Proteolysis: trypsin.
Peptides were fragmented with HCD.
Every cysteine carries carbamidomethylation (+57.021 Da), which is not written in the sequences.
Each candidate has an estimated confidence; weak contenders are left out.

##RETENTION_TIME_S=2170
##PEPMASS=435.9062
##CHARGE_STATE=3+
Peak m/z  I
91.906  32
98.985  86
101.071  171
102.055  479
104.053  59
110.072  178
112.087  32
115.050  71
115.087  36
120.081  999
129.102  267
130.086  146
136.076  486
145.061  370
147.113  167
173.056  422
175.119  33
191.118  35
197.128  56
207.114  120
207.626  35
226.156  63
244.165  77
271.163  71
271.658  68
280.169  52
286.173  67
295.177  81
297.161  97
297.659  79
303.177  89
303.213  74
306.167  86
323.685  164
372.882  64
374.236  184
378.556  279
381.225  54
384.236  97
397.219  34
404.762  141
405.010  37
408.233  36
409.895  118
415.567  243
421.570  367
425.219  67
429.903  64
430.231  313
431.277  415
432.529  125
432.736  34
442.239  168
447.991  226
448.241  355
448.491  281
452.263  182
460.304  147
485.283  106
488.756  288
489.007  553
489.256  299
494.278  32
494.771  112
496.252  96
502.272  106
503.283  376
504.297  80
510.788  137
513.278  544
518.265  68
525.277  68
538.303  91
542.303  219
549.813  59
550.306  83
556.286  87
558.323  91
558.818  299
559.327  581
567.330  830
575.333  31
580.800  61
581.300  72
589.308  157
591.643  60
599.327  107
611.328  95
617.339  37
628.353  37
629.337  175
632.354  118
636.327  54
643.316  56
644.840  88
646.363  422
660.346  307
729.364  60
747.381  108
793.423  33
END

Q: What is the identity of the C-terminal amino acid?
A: Lysine, symbol K.

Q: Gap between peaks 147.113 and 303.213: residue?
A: It works out to 156.100, which fits arginine (R) (residue mass 156.101).

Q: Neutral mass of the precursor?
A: 1304.697 Da, obtained as 3 × (m/z − 1.00728).

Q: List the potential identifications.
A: [+43.0058]-ELRAFSQQRK
Match confidence: near certain

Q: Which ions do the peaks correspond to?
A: {"147.113": "y1", "303.213": "y2", "431.277": "y3", "559.327": "y4", "280.169": "y4^2", "646.363": "y5", "323.685": "y5^2", "793.423": "y6", "397.219": "y6^2", "432.736": "y7^2", "510.788": "y8^2", "567.330": "y9^2", "378.556": "y9^3", "173.056": "b1", "442.239": "b3", "513.278": "b4", "660.346": "b5", "747.381": "b6", "129.102": "y1-H2O", "130.086": "y1-NH3", "207.626": "y3-NH3^2", "542.303": "y4-NH3", "271.658": "y4-NH3^2", "628.353": "y5-H2O", "629.337": "y5-NH3", "502.272": "y8-NH3^2", "558.323": "y9-H2O^2", "558.818": "y9-NH3^2", "425.219": "b3-NH3", "496.252": "b4-NH3", "643.316": "b5-NH3", "729.364": "b6-H2O", "145.061": "a1", "485.283": "a4", "632.354": "a5", "429.903": "precursor-H2O^3", "430.231": "precursor-NH3^3", "101.071": "imm Q", "102.055": "imm E", "112.087": "imm R-NH3", "120.081": "imm F"}